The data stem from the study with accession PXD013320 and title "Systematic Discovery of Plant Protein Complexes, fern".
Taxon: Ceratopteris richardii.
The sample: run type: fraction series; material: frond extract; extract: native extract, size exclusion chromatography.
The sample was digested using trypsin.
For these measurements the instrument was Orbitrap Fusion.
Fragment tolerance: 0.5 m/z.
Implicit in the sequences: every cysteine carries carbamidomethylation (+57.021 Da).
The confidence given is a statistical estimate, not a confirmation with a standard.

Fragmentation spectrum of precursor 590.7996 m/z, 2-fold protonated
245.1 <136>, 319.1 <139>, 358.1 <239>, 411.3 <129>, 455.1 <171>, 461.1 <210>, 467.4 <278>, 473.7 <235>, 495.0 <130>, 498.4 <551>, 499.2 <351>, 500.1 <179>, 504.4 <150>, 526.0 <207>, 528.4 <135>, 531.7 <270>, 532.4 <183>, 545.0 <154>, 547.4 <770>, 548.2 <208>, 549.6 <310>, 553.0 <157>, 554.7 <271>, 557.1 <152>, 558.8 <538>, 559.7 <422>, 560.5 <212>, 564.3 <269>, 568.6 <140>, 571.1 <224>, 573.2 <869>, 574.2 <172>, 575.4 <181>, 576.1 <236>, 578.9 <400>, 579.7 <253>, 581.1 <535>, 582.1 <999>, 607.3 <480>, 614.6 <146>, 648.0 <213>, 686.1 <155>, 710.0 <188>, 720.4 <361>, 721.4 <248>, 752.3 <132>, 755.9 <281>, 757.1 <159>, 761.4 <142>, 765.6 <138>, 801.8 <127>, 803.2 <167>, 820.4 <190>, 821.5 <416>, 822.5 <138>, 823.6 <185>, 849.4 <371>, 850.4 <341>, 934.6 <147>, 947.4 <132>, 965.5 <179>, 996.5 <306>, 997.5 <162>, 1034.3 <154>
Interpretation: SPM(+15.99)EIFEALK (very high)
Modified residues: oxidation on M3 | Molecular formula: C53H85N11O17S | Precursor mass error: +0.1 ppm | Share of listed intensity explained: 22% | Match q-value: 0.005 | From protein: phosphoenolpyruvate carboxylase (KP509_20G053500, A0A8T2SG43) | Precursor neutral mass: 1179.585 Da
Peak annotations:
m/z 607.3: y5
m/z 720.4: y6 +I
m/z 849.4: y7 +E
m/z 996.5: y8 +M(+15.99)
m/z 547.4: y9²⁺ +P
m/z 461.1: b4
m/z 582.1: prec-H2O²⁺
m/z 997.5: y8 M+1